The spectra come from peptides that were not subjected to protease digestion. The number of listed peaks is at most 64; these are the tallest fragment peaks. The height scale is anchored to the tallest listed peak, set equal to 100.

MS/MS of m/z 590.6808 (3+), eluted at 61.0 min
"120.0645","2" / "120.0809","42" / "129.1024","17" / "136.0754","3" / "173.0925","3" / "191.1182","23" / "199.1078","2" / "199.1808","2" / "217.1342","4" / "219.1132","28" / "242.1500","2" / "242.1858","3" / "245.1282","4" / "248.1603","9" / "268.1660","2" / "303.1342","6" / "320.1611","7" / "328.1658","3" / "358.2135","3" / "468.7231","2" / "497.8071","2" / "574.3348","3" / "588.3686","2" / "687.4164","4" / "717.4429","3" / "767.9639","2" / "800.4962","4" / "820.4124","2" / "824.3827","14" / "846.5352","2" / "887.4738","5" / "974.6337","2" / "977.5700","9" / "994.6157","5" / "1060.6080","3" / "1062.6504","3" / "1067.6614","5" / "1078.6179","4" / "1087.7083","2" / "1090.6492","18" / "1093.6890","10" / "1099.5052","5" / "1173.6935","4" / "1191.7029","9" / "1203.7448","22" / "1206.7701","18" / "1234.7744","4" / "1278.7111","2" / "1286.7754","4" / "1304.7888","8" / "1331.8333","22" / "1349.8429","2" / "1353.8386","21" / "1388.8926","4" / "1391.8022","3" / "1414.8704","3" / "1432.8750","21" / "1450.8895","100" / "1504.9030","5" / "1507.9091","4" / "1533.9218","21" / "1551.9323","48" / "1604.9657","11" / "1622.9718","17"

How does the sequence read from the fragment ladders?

With m/z 590.6808 and charge 3+, the precursor has a neutral mass of 1769.021 Da.

Reading from the C-terminal end, the y series starts at water plus a proton (19.018):
y1 120.0645: +101.0467 = T
y2 248.1603: +128.0958 = K
y(n) 994.6157: +746.4554 = a gap (residues unknown)
y(n) 1093.6890: +99.0733 = V
y(n) 1206.7701: +113.0811 = L/I
y(n) 1353.8386: +147.0685 = F
y(n) 1450.8895: +97.0509 = P
y(n) 1551.9323: +101.0428 = T
y(n) 1622.9718: +71.0395 = A
Intact peptide (MH+) less the final y ion: 147.06 = F

With a proton (1.007) as the starting point, the b ladder from the N-terminus reads:
b2 219.1132: +218.1059 = a gap, perhaps A + F
b3 320.1611: +101.0479 = T

These steps get as far as FATPFLV[746.4554 Da]KT, leaving the gaps open. Read L as L or I.

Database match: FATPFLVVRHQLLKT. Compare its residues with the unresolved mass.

VRHQLL accounts for the 746.4554 gap (calc. 746.455).
Whole peptide: calculated 1769.035 Da, measured 1769.021.

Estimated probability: 99%
Assignments: 120.0645 -> y1, 248.1603 -> y2, 994.6157 -> y8, 497.8071 -> y8(2+), 1093.6890 -> y9, 1206.7701 -> y10, 1353.8386 -> y11, 1450.8895 -> y12, 1551.9323 -> y13, 1622.9718 -> y14, 219.1132 -> b2, 320.1611 -> b3, 1432.8750 -> y12-H2O, 717.4429 -> y12-NH3(2+), 1533.9218 -> y13-H2O, 767.9639 -> y13-NH3(2+), 1604.9657 -> y14-H2O, 1278.7111 -> b11-H2O, 1391.8022 -> b12-H2O, 191.1182 -> a2, 173.0925 -> internal AT, 199.1078 -> internal TP, 217.1342 -> internal PF-CO, 242.1500 -> internal QL, 242.1858 -> internal LK, 245.1282 -> internal PF, 358.2135 -> internal PFL, 120.0809 -> imm(F)